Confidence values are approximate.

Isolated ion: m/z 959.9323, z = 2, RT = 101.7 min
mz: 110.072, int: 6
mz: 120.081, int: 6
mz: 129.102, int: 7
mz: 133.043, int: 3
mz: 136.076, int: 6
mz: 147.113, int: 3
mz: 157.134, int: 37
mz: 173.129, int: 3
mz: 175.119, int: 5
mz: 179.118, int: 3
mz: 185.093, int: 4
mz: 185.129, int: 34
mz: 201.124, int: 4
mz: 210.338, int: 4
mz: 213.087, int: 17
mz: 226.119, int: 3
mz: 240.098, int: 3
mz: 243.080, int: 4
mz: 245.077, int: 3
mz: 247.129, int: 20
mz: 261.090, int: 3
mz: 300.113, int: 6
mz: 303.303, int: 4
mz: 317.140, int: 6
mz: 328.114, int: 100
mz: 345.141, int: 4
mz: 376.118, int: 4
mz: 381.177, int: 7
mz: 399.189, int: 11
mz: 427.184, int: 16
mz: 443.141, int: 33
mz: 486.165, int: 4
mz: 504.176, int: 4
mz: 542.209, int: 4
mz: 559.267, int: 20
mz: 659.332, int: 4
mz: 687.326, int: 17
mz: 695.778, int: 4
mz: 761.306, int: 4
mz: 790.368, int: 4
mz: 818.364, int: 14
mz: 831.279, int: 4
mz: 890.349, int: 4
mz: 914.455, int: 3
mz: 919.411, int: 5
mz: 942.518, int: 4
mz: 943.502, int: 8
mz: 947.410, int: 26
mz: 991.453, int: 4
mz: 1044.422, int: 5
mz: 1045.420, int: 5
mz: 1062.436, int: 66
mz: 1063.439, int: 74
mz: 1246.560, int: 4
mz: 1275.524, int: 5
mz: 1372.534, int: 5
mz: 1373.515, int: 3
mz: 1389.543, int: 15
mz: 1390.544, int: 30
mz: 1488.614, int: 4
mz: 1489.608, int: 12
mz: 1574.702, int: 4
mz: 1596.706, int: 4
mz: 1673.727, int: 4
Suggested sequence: C[+57.0215]RLEQMEDPDDVIALD
Posterior probability: 99%
Molecular formula: C78H127N21O31S2
Calculated monoisotopic mass: 1917.8448 Da
Error: +2.7 ppm
Intensity explained: 61%
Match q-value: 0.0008
Source protein: SUMO-activating enzyme subunit 2 (Uba2, Q9Z1F9)
Location: 623-638
Taxon: Mus musculus
Observed mass: 1917.850 Da
Order not fixed by the main ion series: C1-R2, L3-E4, P9-D11, I13-A14, L15-D16
Marked peaks:
a1 133.043
y2 247.129
b2-17 300.113
b2 317.140
internal-DPD 328.114
internal-MED 376.118
internal-PDDV 427.184
internal-DPDD 443.141
internal-QMED 504.176
b4 559.267
a5 659.332
b5 687.326
a6 790.368
b6 818.364
a7 919.411
b7 947.410
b8-18 1044.422
b8-18+i 1045.420
b8 1062.436
b8+i 1063.439
b11 1389.543
b12 1488.614

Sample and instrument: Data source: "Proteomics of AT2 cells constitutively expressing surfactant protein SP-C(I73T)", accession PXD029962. Organism of origin: Mus musculus. AT2 cells isolated, proteins extracted by MPLEx, reduced, alkylated, trypsin digested, C18 desalted; nanoLC (70 cm C18) on Q Exactive HF-X, data-dependent HCD, label-free. Protease for the digest: trypsin. Fragmented by HCD.